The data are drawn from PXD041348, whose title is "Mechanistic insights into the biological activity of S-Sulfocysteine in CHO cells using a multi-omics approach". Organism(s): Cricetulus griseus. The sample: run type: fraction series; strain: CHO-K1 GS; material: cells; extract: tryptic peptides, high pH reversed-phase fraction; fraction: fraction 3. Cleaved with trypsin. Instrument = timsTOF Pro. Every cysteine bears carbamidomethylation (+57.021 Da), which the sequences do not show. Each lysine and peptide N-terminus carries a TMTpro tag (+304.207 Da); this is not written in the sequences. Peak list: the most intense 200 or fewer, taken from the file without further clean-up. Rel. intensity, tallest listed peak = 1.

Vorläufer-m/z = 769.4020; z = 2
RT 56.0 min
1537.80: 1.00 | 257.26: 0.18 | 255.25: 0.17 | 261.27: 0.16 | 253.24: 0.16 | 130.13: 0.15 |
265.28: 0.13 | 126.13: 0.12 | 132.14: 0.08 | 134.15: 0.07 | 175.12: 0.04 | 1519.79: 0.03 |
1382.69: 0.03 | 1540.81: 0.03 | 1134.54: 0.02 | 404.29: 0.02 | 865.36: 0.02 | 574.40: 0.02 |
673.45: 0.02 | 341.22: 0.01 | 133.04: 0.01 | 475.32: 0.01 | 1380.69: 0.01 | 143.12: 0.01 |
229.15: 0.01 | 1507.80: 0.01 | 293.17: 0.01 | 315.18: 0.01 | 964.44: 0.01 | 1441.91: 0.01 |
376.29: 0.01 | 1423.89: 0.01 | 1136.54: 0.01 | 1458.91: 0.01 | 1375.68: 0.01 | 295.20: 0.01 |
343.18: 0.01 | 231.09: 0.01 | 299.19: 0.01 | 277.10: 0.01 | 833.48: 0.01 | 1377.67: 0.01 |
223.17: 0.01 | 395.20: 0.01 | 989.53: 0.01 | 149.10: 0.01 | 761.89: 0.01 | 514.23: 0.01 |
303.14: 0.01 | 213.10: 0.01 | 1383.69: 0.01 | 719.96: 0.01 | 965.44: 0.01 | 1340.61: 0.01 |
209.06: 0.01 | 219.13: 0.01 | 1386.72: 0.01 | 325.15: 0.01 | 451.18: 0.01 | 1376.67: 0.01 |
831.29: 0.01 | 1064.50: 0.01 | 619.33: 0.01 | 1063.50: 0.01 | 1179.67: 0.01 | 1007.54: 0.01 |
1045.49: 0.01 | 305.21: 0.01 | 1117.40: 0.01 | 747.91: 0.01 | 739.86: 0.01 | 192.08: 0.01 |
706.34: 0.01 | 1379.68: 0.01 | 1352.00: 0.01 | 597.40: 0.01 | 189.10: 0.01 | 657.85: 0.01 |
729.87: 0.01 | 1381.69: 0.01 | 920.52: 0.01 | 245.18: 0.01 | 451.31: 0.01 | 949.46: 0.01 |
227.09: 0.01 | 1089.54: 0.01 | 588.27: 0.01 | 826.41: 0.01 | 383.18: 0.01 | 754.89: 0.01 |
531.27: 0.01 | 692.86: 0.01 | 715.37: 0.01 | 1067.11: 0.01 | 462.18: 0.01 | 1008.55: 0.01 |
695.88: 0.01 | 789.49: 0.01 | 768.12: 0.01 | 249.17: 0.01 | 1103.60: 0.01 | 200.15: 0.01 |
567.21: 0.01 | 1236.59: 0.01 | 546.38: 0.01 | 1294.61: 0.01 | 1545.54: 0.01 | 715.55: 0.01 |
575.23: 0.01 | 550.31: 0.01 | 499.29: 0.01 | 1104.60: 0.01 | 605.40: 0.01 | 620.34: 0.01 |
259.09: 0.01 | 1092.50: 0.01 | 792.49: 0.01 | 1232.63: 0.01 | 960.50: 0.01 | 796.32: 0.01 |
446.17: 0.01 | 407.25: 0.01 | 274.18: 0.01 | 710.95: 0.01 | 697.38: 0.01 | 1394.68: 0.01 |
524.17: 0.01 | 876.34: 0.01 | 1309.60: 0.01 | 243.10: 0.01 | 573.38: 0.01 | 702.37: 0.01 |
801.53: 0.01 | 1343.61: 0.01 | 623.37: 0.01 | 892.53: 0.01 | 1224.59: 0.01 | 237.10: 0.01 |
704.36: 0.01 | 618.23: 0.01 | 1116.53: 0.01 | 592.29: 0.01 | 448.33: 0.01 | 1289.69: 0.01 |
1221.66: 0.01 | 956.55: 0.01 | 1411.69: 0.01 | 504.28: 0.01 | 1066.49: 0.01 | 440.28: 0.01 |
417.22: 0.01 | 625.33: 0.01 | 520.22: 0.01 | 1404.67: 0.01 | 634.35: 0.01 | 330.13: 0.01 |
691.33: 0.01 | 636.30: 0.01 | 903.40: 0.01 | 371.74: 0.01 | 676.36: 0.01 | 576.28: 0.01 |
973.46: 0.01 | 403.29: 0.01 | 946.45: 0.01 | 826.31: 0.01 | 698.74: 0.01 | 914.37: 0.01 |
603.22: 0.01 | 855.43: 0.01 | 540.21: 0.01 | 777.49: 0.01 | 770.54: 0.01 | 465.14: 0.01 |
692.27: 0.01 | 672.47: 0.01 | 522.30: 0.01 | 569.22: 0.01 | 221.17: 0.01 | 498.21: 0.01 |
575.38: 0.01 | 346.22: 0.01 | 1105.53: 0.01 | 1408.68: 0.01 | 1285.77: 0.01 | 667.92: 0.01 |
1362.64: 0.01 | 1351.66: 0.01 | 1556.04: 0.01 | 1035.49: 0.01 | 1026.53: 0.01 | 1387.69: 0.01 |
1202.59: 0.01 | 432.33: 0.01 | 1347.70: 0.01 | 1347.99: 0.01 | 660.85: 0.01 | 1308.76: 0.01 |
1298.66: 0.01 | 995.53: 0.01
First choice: VAVVCSSNQNR
Probability: 90%
Other contenders: none
Monoisotopic mass: 1536.8003 Da
Error: -7.1 ppm
Share of listed intensity explained: 22%
Backbone bonds with an ion: 9 of 10
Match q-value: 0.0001
Neutral mass: 1536.789 Da
Stretches of unproven order: Q9-N10
Annotated peaks:
126.13	reporter ion
130.13	reporter ion
132.14	reporter ion
133.04	Imm-C(cam)
134.15	reporter ion
175.12	y1
376.29	a1
404.29	b1
417.22	y3
475.32	b2
514.23	y4-NH3
531.27	y4
574.40	b3
673.45	b4
833.48	b5
865.36	y7
892.53	a6
920.52	b6
964.44	y8
965.44	y8+i
989.53	b7-H2O
1007.54	b7
1008.55	b7+i
1045.49	y9-H2O
1063.50	y9
1064.50	y9+i
1103.60	b8-H2O
1104.60	b8-H2O+i
1116.53	y10-H2O
1134.54	y10
1232.63	b9-NH3